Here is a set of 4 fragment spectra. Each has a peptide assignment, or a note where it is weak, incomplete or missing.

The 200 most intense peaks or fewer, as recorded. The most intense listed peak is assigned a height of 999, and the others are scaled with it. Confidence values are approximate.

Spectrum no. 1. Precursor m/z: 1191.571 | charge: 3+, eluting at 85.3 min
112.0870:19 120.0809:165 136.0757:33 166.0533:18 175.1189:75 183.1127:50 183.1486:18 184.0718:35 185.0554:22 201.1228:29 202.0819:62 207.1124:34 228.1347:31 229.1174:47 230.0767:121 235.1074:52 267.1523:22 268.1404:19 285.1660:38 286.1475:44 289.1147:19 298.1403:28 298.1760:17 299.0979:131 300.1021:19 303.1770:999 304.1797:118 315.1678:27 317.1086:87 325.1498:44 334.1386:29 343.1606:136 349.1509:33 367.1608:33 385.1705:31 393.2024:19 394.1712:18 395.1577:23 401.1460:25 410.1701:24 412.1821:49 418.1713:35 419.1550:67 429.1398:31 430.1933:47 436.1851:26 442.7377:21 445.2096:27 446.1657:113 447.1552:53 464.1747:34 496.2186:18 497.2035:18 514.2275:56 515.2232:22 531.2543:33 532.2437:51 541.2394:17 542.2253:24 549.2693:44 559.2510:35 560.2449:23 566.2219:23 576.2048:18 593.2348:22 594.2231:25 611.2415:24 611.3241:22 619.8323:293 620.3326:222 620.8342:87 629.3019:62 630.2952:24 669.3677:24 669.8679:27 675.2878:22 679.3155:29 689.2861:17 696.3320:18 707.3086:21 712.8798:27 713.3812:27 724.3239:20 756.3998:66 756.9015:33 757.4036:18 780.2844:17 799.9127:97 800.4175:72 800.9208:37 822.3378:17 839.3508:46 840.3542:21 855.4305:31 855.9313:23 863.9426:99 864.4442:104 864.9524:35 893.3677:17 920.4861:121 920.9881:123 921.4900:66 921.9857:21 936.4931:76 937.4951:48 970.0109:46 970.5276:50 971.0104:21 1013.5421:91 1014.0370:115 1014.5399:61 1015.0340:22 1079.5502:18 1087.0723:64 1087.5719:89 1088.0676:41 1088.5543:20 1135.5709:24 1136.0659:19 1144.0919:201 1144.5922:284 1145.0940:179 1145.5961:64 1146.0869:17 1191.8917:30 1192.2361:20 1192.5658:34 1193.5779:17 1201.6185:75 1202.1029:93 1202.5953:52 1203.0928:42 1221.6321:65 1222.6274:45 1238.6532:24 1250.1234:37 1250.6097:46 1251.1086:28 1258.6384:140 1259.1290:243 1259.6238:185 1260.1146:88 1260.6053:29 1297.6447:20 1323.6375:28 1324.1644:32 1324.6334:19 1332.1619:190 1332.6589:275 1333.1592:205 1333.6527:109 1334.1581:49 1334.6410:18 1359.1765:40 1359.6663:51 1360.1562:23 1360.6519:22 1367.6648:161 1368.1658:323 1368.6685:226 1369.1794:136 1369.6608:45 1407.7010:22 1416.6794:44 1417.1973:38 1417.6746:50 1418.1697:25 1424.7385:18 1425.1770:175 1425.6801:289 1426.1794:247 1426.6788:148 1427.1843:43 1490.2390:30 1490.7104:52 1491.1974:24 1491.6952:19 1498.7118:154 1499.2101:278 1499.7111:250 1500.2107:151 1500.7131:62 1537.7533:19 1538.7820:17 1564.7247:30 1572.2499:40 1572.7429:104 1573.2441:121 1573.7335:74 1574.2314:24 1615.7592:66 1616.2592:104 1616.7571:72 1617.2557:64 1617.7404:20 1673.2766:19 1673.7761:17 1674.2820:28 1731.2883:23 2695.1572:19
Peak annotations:
imm. R-NH3: 112.0870
imm. F: 120.0809
y1: 175.1189
int NS-H2O: 184.0718
a2: 201.1228
int NS: 202.0819
int SF-CO: 207.1124
b2: 229.1174
int N(deam)N: 230.0767
int SF: 235.1074
y2-H2O: 285.1660
y2-NH3: 286.1475
int VPT: 298.1760
int N(deam)NS-H2O: 299.0979
int N(deam)NS-H2O isotope: 300.1021
y2: 303.1770
y2 isotope: 304.1797
a3: 315.1678
int N(deam)NS: 317.1086
b3-H2O: 325.1498
int FDA: 334.1386
b3: 343.1606
int NSF: 349.1509
y6²⁺: 393.2024
int FFD: 410.1701
b4-H2O: 412.1821
b4: 430.1933
y7²⁺: 442.7377
int N(deam)NSF: 464.1747
int NSFF: 496.2186
int SFFD: 497.2035
y4-H2O: 514.2275
y4-NH3: 515.2232
y4: 532.2437
b5-H2O: 559.2510
b5-NH3: 560.2449
y11-NH3²⁺: 611.3241
y11²⁺: 619.8323
y11²⁺ isotope: 620.3326
y11²⁺ 2nd isotope: 620.8342
y5: 629.3019
y12²⁺: 669.3677
y12²⁺ isotope: 669.8679
a6: 696.3320
b6-NH3: 707.3086
y13²⁺: 712.8798
y13²⁺ isotope: 713.3812
b6: 724.3239
y14²⁺: 756.3998
y14²⁺ isotope: 756.9015
y14²⁺ 2nd isotope: 757.4036
y15²⁺: 799.9127
y15²⁺ isotope: 800.4175
y15²⁺ 2nd isotope: 800.9208
b7-NH3: 822.3378
b7: 839.3508
b7 isotope: 840.3542
y16-NH3²⁺: 855.4305
y16-NH3²⁺ isotope: 855.9313
y16²⁺: 863.9426
y16²⁺ isotope: 864.4442
y16²⁺ 2nd isotope: 864.9524
b8-NH3: 893.3677
y17²⁺: 920.4861
y17²⁺ isotope: 920.9881
y17²⁺ 2nd isotope: 921.4900
y17²⁺ 3rd isotope: 921.9857
y18²⁺: 970.0109
y19²⁺: 1013.5421
y19²⁺ isotope: 1014.0370
y19²⁺ 2nd isotope: 1014.5399
y19²⁺ 3rd isotope: 1015.0340
y20²⁺: 1087.0723
y20²⁺ isotope: 1087.5719
y20²⁺ 2nd isotope: 1088.0676
y21-NH3²⁺: 1135.5709
y21-NH3²⁺ isotope: 1136.0659
y21²⁺: 1144.0919
y21²⁺ isotope: 1144.5922
y21²⁺ 2nd isotope: 1145.0940
y21²⁺ 3rd isotope: 1145.5961
y22²⁺: 1201.6185
y11-NH3: 1221.6321
y11-NH3 isotope: 1222.6274
y11: 1238.6532
y23-NH3²⁺: 1250.1234
y23²⁺: 1258.6384
y24-NH3²⁺: 1323.6375
y24²⁺: 1332.1619
y24²⁺ isotope: 1332.6589
y24²⁺ 2nd isotope: 1333.1592
y24²⁺ 3rd isotope: 1333.6527
y25-NH3²⁺: 1359.1765
y25²⁺: 1367.6648
y25²⁺ isotope: 1368.1658
y25²⁺ 2nd isotope: 1368.6685
y25²⁺ 3rd isotope: 1369.1794
y26-NH3²⁺: 1416.6794
y13: 1424.7385
y26²⁺: 1425.1770
y26²⁺ isotope: 1425.6801
y26²⁺ 2nd isotope: 1426.1794
y26²⁺ 3rd isotope: 1426.6788
y27-NH3²⁺: 1490.2390
y27²⁺: 1498.7118
y27²⁺ isotope: 1499.2101
y27²⁺ 2nd isotope: 1499.7111
y27²⁺ 3rd isotope: 1500.2107
y28²⁺: 1572.2499
y28²⁺ isotope: 1572.7429
y28²⁺ 2nd isotope: 1573.2441
y28²⁺ 3rd isotope: 1573.7335
y29²⁺: 1615.7592
y29²⁺ isotope: 1616.2592
y29²⁺ 2nd isotope: 1616.7571
y29²⁺ 3rd isotope: 1617.2557
Likeliest peptide: LN(deam)NSFFDAFNDNFSVIQSSSVPTGVVRPNDQR, probability 60% or LNN(deam)SFFDAFNDNFSVIQSSSVPTGVVRPNDQR, probability 40%

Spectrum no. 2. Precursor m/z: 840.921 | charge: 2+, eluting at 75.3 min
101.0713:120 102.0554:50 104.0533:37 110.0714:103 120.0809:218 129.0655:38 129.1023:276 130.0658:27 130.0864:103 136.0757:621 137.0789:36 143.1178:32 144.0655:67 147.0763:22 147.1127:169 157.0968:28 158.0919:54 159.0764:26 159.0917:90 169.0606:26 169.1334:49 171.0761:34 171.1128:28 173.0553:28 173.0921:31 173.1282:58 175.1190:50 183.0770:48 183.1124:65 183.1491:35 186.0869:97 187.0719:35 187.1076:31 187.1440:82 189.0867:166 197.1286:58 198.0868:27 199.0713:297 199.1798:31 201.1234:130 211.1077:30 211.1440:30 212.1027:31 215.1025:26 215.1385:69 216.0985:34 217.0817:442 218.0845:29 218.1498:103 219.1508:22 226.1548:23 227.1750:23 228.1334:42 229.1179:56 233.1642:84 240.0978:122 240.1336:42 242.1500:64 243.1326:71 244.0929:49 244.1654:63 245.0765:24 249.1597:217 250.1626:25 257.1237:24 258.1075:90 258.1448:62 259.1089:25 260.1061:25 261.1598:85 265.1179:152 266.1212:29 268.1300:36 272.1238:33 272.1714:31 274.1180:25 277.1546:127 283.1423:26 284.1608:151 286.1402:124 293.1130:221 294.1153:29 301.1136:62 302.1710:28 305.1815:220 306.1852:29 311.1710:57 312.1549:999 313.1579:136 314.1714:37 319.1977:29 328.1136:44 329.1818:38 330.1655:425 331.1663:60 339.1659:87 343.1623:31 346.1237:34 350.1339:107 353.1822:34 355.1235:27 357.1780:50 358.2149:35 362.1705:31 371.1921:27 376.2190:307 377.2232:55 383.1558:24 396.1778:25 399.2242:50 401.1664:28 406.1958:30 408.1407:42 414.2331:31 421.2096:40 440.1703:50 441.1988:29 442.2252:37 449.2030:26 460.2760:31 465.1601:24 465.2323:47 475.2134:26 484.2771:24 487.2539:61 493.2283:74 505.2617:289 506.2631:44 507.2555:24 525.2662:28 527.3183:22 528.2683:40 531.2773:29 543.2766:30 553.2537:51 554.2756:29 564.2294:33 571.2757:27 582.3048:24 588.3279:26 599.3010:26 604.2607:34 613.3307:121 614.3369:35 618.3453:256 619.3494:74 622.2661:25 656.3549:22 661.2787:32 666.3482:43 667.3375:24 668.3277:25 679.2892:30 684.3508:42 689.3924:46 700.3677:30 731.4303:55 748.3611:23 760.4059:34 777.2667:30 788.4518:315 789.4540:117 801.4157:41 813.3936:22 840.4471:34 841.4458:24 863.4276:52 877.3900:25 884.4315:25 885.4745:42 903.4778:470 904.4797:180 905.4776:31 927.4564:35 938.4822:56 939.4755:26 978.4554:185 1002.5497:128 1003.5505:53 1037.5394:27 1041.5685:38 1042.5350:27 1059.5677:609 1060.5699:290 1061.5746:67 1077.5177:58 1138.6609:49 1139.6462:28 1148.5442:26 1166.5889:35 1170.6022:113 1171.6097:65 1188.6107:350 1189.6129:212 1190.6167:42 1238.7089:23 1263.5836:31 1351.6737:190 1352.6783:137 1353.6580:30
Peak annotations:
imm. E: 102.0554
y1-H2O: 129.1023
y1-NH3: 130.0864
imm. Y: 136.0757
imm. Y isotope: 137.0789
int GL-CO: 143.1178
y1: 147.1127
int GV: 157.0968
int AS: 159.0764
int EG-H2O: 169.0606
int GL: 171.1128
int N(deam)G: 173.0553
int EG: 187.0719
int VN(deam)-CO: 187.1076
int TL-CO: 187.1440
a2: 189.0867
int TL-H2O: 197.1286
b2-H2O: 199.0713
int LL-CO: 199.1798
y2-NH3: 201.1234
int VN(deam): 215.1025
int TL: 215.1385
b2: 217.0817
b2 isotope: 218.0845
y2: 218.1498
y2 isotope: 219.1508
int LL: 227.1750
int LE: 243.1326
int LY-CO: 249.1597
int LY-CO isotope: 250.1626
int YE-CO: 265.1179
int YE-CO isotope: 266.1212
int EGV-H2O: 268.1300
int GVN(deam): 272.1238
int LY: 277.1546
int EGV: 286.1402
int YE: 293.1130
int YE isotope: 294.1153
a3: 302.1710
y3: 305.1815
y3 isotope: 306.1852
b3-H2O: 312.1549
b3-H2O isotope: 313.1579
int LEA: 314.1714
b3: 330.1655
b3 isotope: 331.1663
int YEG: 350.1339
y4: 376.2190
y4 isotope: 377.2232
int N(deam)GLL: 399.2242
int EGVN(deam): 401.1664
int LYE: 406.1958
int YEGV: 449.2030
a4: 465.2323
b4-H2O: 475.2134
y5-H2O: 487.2539
b4: 493.2283
y5: 505.2617
y5 isotope: 506.2631
b5-H2O: 604.2607
y6: 618.3453
y6 isotope: 619.3494
b5: 622.2661
b6-H2O: 661.2787
y13-H2O²⁺: 667.3375
b6: 679.2892
y7: 731.4303
y8: 788.4518
y8 isotope: 789.4540
y9-H2O: 885.4745
y9: 903.4778
y9 isotope: 904.4797
y9 2nd isotope: 905.4776
y10: 1002.5497
y10 isotope: 1003.5505
y11-NH3: 1042.5350
y11: 1059.5677
y11 isotope: 1060.5699
y11 2nd isotope: 1061.5746
y12-H2O: 1170.6022
y12-H2O isotope: 1171.6097
y12: 1188.6107
y12 isotope: 1189.6129
y12 2nd isotope: 1190.6167
y13: 1351.6737
y13 isotope: 1352.6783
Likeliest peptide: DTLYEGVN(deam)GLLEASAK, probability 99%

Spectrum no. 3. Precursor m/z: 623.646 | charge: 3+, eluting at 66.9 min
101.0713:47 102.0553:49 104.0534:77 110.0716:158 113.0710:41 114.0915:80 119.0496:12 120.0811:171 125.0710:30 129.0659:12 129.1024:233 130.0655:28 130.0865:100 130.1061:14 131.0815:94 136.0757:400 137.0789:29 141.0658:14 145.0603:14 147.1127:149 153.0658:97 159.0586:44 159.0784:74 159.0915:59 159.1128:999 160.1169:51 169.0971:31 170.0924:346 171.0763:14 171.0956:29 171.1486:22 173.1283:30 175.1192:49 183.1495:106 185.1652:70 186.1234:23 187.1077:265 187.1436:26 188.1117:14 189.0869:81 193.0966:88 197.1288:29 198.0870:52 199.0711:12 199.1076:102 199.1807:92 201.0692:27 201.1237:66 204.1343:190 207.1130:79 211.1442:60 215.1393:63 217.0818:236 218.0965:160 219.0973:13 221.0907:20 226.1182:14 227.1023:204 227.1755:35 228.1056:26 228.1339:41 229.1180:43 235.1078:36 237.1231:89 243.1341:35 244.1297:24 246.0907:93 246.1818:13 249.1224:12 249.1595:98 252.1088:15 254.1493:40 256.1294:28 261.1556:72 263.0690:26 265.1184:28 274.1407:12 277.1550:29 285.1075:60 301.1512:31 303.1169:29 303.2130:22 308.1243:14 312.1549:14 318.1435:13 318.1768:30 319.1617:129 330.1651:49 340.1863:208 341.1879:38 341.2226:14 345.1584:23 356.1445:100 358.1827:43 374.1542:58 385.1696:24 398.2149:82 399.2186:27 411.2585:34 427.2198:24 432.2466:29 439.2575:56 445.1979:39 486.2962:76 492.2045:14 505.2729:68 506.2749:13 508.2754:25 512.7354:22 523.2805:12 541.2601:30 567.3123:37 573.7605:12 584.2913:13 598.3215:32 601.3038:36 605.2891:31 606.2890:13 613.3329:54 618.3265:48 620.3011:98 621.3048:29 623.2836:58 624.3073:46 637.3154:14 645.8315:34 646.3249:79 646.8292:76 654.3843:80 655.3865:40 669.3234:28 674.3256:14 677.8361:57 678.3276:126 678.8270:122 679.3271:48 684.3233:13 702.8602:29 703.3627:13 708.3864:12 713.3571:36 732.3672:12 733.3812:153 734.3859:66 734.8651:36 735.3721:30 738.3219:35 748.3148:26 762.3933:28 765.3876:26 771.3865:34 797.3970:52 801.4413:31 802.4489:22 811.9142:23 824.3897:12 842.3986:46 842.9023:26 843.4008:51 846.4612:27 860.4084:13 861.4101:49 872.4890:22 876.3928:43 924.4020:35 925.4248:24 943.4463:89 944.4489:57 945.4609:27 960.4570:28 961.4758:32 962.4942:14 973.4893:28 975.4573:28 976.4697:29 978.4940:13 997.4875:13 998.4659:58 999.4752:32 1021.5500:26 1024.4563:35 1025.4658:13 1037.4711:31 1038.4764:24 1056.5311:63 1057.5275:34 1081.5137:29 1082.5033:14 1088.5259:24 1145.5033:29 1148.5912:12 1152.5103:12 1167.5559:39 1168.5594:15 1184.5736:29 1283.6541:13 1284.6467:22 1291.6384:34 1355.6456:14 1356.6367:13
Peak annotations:
imm. Q: 101.0713
imm. E: 102.0553
imm. M: 104.0534
imm. H: 110.0716
y1-H2O: 129.1024
y1-NH3: 130.0865
y1-H2O isotope: 130.1061
y2²⁺: 131.0815
y1: 147.1127
a2: 218.0965
a2 isotope: 219.0973
y2-NH3: 244.1297
b2: 246.0907
y2: 261.1556
y3: 398.2149
y3 isotope: 399.2186
y10-NH3²⁺: 584.2913
y6: 713.3571
y14²⁺: 811.9142
y7-H2O: 824.3897
y7: 842.3986
y7 isotope: 843.4008
b15²⁺: 861.4101
y8: 943.4463
y8 isotope: 944.4489
y9: 1056.5311
y9 isotope: 1057.5275
y10-NH3: 1167.5559
y10-NH3 isotope: 1168.5594
y11: 1283.6541
y11 isotope: 1284.6467
Likeliest peptide: NMPELVQLTEDSLHNK via the M+1 peak, probability 98%

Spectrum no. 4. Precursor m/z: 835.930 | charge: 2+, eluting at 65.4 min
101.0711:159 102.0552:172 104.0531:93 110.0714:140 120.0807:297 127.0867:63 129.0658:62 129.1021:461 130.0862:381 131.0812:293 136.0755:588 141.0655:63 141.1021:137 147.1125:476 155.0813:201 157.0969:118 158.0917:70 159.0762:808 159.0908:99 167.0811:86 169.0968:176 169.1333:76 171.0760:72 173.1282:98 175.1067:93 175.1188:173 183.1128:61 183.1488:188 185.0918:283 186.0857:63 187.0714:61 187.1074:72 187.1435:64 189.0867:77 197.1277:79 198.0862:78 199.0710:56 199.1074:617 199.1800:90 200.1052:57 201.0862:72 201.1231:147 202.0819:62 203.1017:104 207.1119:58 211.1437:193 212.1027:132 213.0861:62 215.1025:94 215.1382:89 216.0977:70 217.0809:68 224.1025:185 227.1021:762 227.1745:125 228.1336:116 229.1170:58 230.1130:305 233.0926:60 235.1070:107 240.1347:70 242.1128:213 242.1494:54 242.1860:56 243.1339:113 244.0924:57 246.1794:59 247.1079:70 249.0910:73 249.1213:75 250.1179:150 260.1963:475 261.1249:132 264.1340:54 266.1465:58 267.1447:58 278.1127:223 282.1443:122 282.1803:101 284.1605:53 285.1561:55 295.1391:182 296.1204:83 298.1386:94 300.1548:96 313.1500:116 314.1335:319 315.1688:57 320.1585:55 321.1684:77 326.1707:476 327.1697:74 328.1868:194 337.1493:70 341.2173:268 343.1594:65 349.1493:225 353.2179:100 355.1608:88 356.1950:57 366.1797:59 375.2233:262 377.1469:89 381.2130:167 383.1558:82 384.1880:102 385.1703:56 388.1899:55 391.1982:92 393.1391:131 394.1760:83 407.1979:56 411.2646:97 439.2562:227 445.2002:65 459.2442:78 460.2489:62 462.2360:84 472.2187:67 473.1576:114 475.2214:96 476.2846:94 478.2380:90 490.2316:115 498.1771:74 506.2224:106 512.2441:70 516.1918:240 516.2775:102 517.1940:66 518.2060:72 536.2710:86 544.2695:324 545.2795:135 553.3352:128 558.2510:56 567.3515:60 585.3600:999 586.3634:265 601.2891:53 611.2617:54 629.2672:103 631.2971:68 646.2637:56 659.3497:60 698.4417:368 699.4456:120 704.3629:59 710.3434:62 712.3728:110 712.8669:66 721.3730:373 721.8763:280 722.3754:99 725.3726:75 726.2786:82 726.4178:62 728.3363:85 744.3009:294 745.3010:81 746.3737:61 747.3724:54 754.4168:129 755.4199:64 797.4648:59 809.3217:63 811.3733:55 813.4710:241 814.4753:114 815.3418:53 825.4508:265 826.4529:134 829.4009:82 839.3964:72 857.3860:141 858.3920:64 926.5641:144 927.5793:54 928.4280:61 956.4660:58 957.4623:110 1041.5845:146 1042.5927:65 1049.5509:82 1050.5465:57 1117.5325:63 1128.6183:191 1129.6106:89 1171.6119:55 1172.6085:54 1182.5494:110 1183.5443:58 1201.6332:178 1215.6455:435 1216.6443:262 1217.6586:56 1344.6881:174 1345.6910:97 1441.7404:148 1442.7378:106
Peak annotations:
imm. E: 102.0552
y1-H2O: 129.1021
y1-NH3: 130.0862
a2: 131.0812
b2-H2O: 141.0655
y1: 147.1125
b2: 159.0762
b3-H2O: 212.1027
b3: 230.1130
int AAP: 240.1347
y2-H2O: 242.1860
y2: 260.1963
int APE: 298.1386
int PES: 314.1335
int DLP: 326.1707
b4: 327.1697
y3: 375.2233
int APES: 385.1703
int LDLP: 439.2562
int PESSD: 516.1918
int PESSD isotope: 517.1940
y5-H2O: 567.3515
y5: 585.3600
y5 isotope: 586.3634
y6: 698.4417
y6 isotope: 699.4456
y13-H2O²⁺: 712.3728
y13²⁺: 721.3730
y13²⁺ isotope: 721.8763
y13²⁺ 2nd isotope: 722.3754
y7: 813.4710
y7 isotope: 814.4753
y9: 1041.5845
y9 isotope: 1042.5927
y10: 1128.6183
y11: 1215.6455
y11 isotope: 1216.6443
y12: 1344.6881
y12 isotope: 1345.6910
y13: 1441.7404
y13 isotope: 1442.7378
Likeliest peptide: SAAPESSDLDLPIDIK, probability 99%

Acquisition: Sample: Drosophila melanogaster. The proteins underwent trypsin digestion. Spectra were recorded on Q Exactive using HCD fragmentation.